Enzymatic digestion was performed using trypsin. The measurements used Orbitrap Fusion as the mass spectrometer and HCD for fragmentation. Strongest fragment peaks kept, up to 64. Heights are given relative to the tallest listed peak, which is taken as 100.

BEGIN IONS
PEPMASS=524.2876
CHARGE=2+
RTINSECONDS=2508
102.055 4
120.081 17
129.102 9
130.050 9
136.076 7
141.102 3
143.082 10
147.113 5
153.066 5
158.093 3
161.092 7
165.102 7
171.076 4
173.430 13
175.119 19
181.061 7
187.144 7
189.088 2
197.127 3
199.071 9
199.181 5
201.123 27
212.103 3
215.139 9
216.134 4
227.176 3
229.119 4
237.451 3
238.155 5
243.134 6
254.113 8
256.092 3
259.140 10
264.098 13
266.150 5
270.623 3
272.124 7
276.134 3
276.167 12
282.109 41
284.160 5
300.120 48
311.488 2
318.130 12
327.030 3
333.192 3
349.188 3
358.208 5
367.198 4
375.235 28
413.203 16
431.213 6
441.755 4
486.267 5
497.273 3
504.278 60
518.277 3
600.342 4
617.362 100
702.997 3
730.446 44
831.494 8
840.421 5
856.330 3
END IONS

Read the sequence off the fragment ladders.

Precursor (2+) at m/z 524.2876: neutral mass 1046.561 Da.

The y ladder begins at 19.018 (water plus a proton) and is read from the C-terminus:
y1 175.119: +156.101 = R
y2 276.167: +101.048 = T
y3 375.235: +99.068 = V
y4 504.278: +129.043 = E
y5 617.362: +113.084 = L/I
y6 730.446: +113.084 = L/I
y7 831.494: +101.048 = T
Going from the last y ion to the whole peptide (MH+): 216.07 = a gap that fits C + L/I, or D + T, or E + S (order open)

For the b series, read from the N-terminus and start from a proton (1.007):
b1 130.050: +129.043 = perhaps E
b3 318.130: +188.080 = a gap that fits G + M, or S + T (order open)
b4 431.213: +113.083 = L/I

Across the two ladders, b 130.050 to the complement of y 831.494: 87.03 = S

These steps get as far as [129.043]STLLEVTR, leaving the gaps open. L is written for L/I.

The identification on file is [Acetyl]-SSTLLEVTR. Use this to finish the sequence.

The gap of 129.043 is [Acetyl]-S, calculated 129.043.
Peptide mass: 1046.561 Da (calculated).

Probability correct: 99%
Fragment ions:
a1	102.055
b1	130.050
y1-NH3	158.093
y1	175.119
internal TL-CO	187.144
a2	189.088
internal TL-H2O	197.127
b2-H2O	199.071
internal LL-CO	199.181
internal VT	201.123
internal TL	215.139
internal LL	227.176
internal EV	229.119
internal LE	243.134
y2-NH3	259.140
y2	276.167
b3-H2O	300.120
b3	318.130
y3-NH3	358.208
y3	375.235
b4-H2O	413.203
b4	431.213
y4-H2O	486.267
y4	504.278
y5	617.362
y6	730.446
y7	831.494